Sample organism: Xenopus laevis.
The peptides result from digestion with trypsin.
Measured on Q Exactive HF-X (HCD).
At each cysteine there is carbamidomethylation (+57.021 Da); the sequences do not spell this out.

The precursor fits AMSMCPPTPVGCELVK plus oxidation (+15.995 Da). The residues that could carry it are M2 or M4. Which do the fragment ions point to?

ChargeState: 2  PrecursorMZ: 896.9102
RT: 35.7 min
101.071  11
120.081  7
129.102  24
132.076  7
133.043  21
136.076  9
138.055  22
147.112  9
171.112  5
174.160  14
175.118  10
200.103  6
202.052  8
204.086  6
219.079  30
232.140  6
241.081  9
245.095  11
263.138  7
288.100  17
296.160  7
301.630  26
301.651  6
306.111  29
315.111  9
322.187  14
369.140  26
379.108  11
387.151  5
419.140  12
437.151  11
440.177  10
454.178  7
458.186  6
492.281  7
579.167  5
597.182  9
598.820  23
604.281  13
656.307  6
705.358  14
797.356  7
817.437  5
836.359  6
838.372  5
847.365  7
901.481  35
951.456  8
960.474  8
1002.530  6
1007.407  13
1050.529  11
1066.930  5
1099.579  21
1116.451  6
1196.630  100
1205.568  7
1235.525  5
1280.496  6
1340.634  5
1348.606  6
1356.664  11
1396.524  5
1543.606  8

Placement on M2 fits b2 at 219.079 and b3 at 306.111; placement on M4 does not. Site: M2. Peptide: AM(+15.99)SMCPPTPVGCELVK.

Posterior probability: 99%
Fragment annotation:
129.102: y1-H2O
133.043: Imm-C(cam)
147.112: y1
219.079: b2
288.100: b3-H2O
296.160: int PPT
306.111: b3
379.108: int SMC
419.140: b4-H2O
437.151: b4
492.281: int PPTPV
579.167: b5-H2O
597.182: b5
598.820: y11 2+
656.307: int PVGCEL
705.358: y6
901.481: y8
1002.530: y9
1099.579: y10
1196.630: y11
1356.664: y12